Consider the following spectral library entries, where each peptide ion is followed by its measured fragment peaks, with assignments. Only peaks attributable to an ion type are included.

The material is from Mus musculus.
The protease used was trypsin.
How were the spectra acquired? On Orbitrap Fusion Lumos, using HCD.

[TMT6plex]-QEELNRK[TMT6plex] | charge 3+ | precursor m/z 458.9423
  m/z 230.170, intensità 100.0 whole tag
  m/z 258.179, intensità 3.8 y2-NH3++
  m/z 266.692, intensità 2.2 y2++
  m/z 315.201, intensità 4.6 y3-NH3++
  m/z 330.234, intensità 9.8 a1
  m/z 358.229, intensità 20.6 b1
  m/z 376.276, intensità 40.2 y1
  m/z 380.256, intensità 20.1 y4++
  m/z 444.777, intensità 14.6 y5++
  m/z 453.267, intensità 3.8 precursor-NH3+++
  m/z 469.262, intensità 2.5 b2-H2O
  m/z 487.272, intensità 45.6 b2
  m/z 500.275, intensità 7.1 b6++
  m/z 515.351, intensità 13.9 y2-NH3
  m/z 588.320, intensità 17.3 a3
  m/z 598.303, intensità 2.7 b3-H2O
  m/z 616.314, intensità 64.0 b3
  m/z 629.394, intensità 27.5 y3-NH3
  m/z 701.408, intensità 2.8 a4
  m/z 729.399, intensità 14.5 b4
  m/z 742.479, intensità 7.7 y4-NH3
  m/z 843.441, intensità 8.4 b5
  m/z 871.516, intensità 2.3 y5-NH3
  m/z 888.550, intensità 2.5 y5
  m/z 1000.563, intensità 5.9 y6-NH3
  m/z 1017.588, intensità 5.8 y6
Confidence: almost certain, 99%